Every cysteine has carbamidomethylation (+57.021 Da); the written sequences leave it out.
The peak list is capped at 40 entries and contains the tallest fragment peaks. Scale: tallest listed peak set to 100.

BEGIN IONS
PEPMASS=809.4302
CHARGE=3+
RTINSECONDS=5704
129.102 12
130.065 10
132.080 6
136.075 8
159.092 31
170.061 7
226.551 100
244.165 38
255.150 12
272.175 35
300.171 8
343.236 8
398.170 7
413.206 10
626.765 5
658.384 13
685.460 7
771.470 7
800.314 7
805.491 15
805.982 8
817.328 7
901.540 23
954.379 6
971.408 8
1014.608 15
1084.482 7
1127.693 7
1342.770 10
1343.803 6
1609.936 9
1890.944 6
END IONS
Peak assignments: 244.17 is y2+ | 343.24 is y3+ | 685.46 is y6+ | 901.54 is y8+ | 1014.61 is y9+ | 1127.69 is y10+ | 1342.77 is y12+ | 1609.94 is y15+ | 805.49 is y15++ | 300.17 is b2+ | 817.33 is b6+ | 971.41 is b8+ | 1084.48 is b9+ | 129.10 is y1-H2O+ | 800.31 is b6-NH3+ | 954.38 is b8-NH3+ | 272.18 is a2+ | 159.09 is Imm-W
Plausible peptides: {"WLDQCNPGLSQLISETLKVPK": "99%"}
Modified residues: only the fixed ones
Calculated monoisotopic mass: 2425.2675 Da
Error: +0.5 ppm
Intensity explained: 55%
Source protein: Alpha-1,4 glucan phosphorylase (FOMPIDRAFT_1124792, S8FLU7)
Location: 523-543
Measured neutral mass: 2425.269 Da
Residues whose order the peaks leave open: W1-L2, D3-N6, P7-G8, S10-Q11, S14-E15, T16-K18, P20-K21

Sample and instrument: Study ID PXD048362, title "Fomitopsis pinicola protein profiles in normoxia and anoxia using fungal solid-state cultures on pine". The sample is from Fomitopsis pinicola. The digestion used trypsin. Source instrument: Orbitrap Exploris 480.